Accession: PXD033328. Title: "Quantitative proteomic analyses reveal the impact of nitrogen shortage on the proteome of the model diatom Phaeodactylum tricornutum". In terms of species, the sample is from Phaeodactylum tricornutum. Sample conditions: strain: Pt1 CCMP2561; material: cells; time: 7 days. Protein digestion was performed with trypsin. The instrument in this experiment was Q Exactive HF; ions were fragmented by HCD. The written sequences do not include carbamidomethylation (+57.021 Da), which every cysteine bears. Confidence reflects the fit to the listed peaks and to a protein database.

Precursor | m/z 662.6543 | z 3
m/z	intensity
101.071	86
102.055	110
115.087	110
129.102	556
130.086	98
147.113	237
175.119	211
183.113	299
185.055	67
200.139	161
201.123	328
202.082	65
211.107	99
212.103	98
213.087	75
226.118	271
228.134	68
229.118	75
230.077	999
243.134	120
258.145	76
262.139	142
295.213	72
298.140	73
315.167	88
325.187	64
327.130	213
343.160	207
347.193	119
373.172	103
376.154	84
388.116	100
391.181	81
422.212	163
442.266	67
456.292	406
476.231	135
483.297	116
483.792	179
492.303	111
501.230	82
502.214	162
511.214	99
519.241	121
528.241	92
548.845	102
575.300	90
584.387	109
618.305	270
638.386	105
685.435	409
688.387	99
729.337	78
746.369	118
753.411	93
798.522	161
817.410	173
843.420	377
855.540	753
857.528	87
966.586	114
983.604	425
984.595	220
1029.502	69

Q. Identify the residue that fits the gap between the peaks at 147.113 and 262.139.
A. Peak-to-peak difference 115.026; matches aspartate (D), residue mass 115.027.

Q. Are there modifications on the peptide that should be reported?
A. Yes. Modification entry: oxidation on M6.

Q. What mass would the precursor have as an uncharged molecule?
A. 1984.941 Da, i.e. (m/z − 1.00728) × 3.

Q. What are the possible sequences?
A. AKLELM[Oxidation]DPNDPQVQEDK
Match confidence: very high, 99%
Competing matches: none in contention

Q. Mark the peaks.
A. y1 = 147.113 | y2 = 262.139 | y3 = 391.181 | y4 = 519.241 | y5 = 618.305 | y6 = 746.369 | y7 = 843.420 | y7^2+ = 422.212 | b2 = 200.139 | b4 = 442.266 | b7 = 817.410 | y1-H2O = 129.102 | y1-NH3 = 130.086 | y3-H2O = 373.172 | y4-H2O = 501.230 | y4-NH3 = 502.214 | y6-NH3 = 729.337 | y9-NH3^2+ = 528.241 | b2-NH3 = 183.113 | b3-H2O = 295.213 | b6-CH4SO = 638.386 | b7-CH4SO = 753.411 | int. PQV = 325.187 | int. DPN = 327.130 | int. LM[Oxidation]D = 376.154 | immonium Q = 101.071 | immonium E = 102.055